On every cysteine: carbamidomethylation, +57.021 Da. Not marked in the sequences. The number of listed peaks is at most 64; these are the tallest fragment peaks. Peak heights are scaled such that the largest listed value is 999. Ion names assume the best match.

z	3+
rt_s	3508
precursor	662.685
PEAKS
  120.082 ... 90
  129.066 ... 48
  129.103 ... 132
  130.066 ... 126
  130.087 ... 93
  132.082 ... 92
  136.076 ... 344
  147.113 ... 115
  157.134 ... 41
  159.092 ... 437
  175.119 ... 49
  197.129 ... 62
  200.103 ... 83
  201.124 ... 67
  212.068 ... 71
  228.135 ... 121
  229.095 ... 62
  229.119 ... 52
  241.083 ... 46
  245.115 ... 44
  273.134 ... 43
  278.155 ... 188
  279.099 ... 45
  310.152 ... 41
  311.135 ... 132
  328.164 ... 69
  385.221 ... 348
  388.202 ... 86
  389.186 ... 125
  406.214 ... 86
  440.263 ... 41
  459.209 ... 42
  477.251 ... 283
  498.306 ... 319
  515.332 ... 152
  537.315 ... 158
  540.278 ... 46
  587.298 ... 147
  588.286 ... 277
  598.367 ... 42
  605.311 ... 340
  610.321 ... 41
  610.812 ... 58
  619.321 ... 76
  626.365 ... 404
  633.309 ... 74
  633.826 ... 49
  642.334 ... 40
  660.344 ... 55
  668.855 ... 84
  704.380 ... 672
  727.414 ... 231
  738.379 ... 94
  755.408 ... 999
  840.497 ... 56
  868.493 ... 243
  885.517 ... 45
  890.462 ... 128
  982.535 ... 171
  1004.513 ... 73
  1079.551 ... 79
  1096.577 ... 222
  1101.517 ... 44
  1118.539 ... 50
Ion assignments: y1-H2O (129.103); y1-NH3 (130.087); y1 (147.113); imm(W) (159.092); int QA (200.103); int LD-CO (201.124); int IN (228.135); int NN (229.095); int LD (229.119); y2 (278.155); int QAQ (328.164); b3 (385.221); y3-H2O (388.202); y3-NH3 (389.186); y3 (406.214); y4 (477.251); b4 (498.306); b9-NH3 2+ (540.278); y5-NH3 (588.286); a5 (598.367); y5 (605.311); b5 (626.365); y6 (704.380); a6 (727.414); b6-NH3 (738.379); b6 (755.408); a7 (840.497); b7 (868.493); y7 (890.462); b8 (982.535); b9-NH3 (1079.551); b9 (1096.577); y9-NH3 (1101.517); y9 (1118.539)
Rank 1: RLDLQEINNWVQAQMK
Probability correct: 90%
Modifications: none | Formula: C86H140N26O26S | Calculated monoisotopic mass: 1985.0153 Da | Source protein: Pigment epithelium-derived factor (SERPINF1, P36955) | Location: 174-189 | Neutral mass: 1985.033 Da | Order not fixed by the main ion series: R1-D3

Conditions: The sample analysed here came from Homo sapiens. Fragmentation mode: HCD.